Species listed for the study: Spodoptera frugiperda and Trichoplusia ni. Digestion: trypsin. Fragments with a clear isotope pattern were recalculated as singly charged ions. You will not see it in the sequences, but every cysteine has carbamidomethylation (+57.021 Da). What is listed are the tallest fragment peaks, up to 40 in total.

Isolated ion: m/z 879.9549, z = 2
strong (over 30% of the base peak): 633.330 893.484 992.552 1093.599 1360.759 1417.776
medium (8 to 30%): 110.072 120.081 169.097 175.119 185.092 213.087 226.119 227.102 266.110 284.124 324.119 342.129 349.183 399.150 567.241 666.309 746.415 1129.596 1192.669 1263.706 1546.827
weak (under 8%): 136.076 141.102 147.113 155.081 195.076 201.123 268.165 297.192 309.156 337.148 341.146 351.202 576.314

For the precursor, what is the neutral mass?
The expression (m/z − 1.00728) × 2 evaluates to 1757.895 Da.

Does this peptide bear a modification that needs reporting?
Modifications to report: none.

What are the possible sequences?
DPEGPAVTVFIGNISSR (prob. 0.99)

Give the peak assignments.
120.081: immonium F
141.102: PA-CO internal
155.081: GP internal
169.097: PA internal
175.119: y1
185.092: a2
195.076: b2-H2O
201.123: VT internal
213.087: b2
226.119: GPA internal
227.102: PE internal
268.165: PAV internal
284.124: PEG internal
324.119: b3-H2O
342.129: b3
349.183: y3
399.150: b4
567.241: b6
576.314: y5
633.330: y6
666.309: b7
746.415: y7
893.484: y8
992.552: y9
1093.599: y10
1192.669: y11
1263.706: y12
1360.759: y13
1417.776: y14
1546.827: y15

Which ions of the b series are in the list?
b2, b3, b4, b6 and b7.

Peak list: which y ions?
y1, y3, y5, y6, y7, y8, y9, y10, y11, y12, y13, y14 and y15.

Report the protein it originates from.
RNA-binding protein 25 (LOC118276549, A0A9R0F003, Spodoptera frugiperda), residues 68 to 84 (other genes whose proteins hold it: 1).

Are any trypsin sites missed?
The peptide contains none.